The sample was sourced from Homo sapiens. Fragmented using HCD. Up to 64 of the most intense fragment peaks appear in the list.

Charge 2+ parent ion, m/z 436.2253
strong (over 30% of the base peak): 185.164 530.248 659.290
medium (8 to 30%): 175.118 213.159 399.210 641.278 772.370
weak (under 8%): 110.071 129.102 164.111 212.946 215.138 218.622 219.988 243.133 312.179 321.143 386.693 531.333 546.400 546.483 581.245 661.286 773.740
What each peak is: y1 175.118; y2 312.179; y3 399.210; y4 530.248; y5 659.290; y6 772.370; y6²⁺ 386.693; b2 213.159; y5-H2O 641.278; y5-H2O²⁺ 321.143; a2 185.164; internal LE-CO 215.138; internal LE 243.133; immonium H 110.071
Best hit: VLEMSHR - 99%
PTMs: none | Chemical formula: C36H62N12O11S | Monoisotopic mass: 870.4382 Da | Error: -2.4 ppm | Explained intensity: 90% | Cleavages seen: 6 of 6 | Protein match: Phosphoserine aminotransferase (PSAT1, Q9Y617) | Position in protein: 39-45 | Protein's organism: Homo sapiens | Observed mass: 870.436 Da